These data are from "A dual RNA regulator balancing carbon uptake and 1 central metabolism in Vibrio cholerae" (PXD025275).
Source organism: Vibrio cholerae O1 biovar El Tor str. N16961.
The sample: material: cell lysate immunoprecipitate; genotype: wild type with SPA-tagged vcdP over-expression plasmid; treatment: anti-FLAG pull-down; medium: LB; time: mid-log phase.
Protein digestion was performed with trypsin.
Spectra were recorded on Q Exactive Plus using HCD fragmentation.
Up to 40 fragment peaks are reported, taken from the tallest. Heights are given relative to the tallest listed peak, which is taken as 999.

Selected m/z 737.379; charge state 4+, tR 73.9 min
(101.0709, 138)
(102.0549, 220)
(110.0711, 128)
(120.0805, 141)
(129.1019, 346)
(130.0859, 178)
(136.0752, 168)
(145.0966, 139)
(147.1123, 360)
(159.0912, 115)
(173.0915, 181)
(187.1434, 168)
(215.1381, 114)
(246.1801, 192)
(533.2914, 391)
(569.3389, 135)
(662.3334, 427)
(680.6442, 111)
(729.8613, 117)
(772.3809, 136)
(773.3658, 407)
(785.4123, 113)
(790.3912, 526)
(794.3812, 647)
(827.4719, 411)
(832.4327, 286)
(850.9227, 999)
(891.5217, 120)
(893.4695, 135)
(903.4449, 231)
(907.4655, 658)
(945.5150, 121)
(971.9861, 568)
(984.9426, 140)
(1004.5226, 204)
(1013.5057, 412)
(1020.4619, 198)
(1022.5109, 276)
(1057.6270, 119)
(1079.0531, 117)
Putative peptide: RAVIESESSVERDELLETLQEGTEVK - 0.99
Formula: C123H208N34O49 | Explained intensity: 74% | Organism: Vibrio cholerae | Precursor neutral mass: 2945.487 Da | Residues whose order the peaks leave open: R1-E5, S6-E7, S8-D13, G22-E24
Interpreted peaks:
- b15(2+), 850.9227
- b16(2+), 907.4655
- b14(2+), 794.3812
- b17(2+), 971.9861
- y7, 790.3912
- y6, 662.3334
- b18-18(2+), 1013.5057
- y7-17, 773.3658
- y5, 533.2914
- y1, 147.1123
- y1-18, 129.1019
- b18(2+), 1022.5109
- E immonium, 102.0549
- y9, 1004.5226
- y2, 246.1801
- y1-17, 130.0859
- int(TL-28), 187.1434
- Q immonium, 101.0709
- y7-18, 772.3809
- b5, 569.3389
- b19(2+), 1079.0531
- b13(2+), 729.8613
- int(TL), 215.1381
- b7, 785.4123